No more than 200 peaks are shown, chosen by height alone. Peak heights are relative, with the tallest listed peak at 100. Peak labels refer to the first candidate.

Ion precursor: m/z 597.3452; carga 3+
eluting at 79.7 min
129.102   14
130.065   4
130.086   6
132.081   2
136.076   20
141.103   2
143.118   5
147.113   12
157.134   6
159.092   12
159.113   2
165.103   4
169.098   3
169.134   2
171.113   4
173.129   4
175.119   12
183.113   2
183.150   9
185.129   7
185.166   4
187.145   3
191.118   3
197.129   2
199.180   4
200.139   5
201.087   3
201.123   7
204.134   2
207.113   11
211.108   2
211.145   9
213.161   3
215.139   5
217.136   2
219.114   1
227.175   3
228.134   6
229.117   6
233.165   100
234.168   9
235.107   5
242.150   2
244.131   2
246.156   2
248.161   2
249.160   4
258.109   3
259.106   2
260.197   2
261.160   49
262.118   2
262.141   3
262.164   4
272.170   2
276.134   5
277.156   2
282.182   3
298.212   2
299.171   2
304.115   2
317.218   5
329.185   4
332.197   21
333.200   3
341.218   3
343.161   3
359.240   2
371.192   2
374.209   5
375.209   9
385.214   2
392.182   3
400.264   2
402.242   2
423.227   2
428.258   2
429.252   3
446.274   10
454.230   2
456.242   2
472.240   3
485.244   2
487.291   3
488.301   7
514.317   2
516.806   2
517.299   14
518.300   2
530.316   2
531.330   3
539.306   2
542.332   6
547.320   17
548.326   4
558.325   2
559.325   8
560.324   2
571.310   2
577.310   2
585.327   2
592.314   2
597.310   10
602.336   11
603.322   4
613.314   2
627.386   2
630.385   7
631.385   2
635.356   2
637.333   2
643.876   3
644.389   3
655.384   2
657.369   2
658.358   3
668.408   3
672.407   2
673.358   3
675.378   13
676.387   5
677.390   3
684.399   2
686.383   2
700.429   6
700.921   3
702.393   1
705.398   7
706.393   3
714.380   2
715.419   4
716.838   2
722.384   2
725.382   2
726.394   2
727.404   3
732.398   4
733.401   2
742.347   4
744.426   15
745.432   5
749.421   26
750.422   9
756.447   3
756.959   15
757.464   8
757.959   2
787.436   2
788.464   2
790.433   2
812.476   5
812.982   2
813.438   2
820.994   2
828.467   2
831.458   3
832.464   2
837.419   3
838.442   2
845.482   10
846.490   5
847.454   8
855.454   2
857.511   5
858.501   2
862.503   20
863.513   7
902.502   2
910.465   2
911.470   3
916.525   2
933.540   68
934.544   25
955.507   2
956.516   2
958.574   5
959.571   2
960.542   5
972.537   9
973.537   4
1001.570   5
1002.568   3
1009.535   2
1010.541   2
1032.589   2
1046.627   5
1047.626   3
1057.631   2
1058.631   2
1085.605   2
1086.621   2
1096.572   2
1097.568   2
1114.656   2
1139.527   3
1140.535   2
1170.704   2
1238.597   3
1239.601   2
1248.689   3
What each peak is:
147.113,y(1)
260.197,y(2)
317.218,y(3)
159.113,y(3) 2+
517.299,y(5)
630.385,y(6)
744.426,y(7)
857.511,y(8)
972.537,y(9)
1248.689,y(11)
261.160,b(2)
332.197,b(3)
429.252,b(4)
542.332,b(5)
705.398,b(6)
129.102,y(1)-H2O
130.086,y(1)-NH3
727.404,y(7)-NH3
955.507,y(9)-NH3
233.165,a(2)
258.109,int. AEG
282.182,int. API
299.171,int. NIA
341.218,int. INI
343.161,int. DIN
371.192,int. IAEG
374.209,int. PIY
392.182,int. YLD
487.291,int. PIYL
136.076,imm Y
234.168,a(2) isotope
262.164,b(2) isotope
333.200,b(3) isotope
518.300,y(5) isotope
631.385,y(6) isotope
745.432,y(7) isotope
956.516,y(9)-NH3 isotope
973.537,y(9) isotope
Putative IDs:
1. IFAPIYLDINIAEGIK	90%
Mods: none | Precursor mass error: +6.2 ppm | Bond coverage: 13 of 15 | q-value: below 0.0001

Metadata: This one is from Maribacter sp. MAR_2009_72. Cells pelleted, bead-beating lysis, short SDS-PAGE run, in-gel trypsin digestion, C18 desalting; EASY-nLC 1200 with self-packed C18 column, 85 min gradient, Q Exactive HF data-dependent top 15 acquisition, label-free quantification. Experimental condition: strain: MAR_2009_72 (DSM 29384); material: cells; medium: HaHa_100V with 0.3 g/L casamino acids; treatment: galactose; dose: 2 g/L; time: harvest at OD600 0.25. Enzyme: trypsin. The mass spectrometer used was Q Exactive HF, with HCD as the fragmentation method.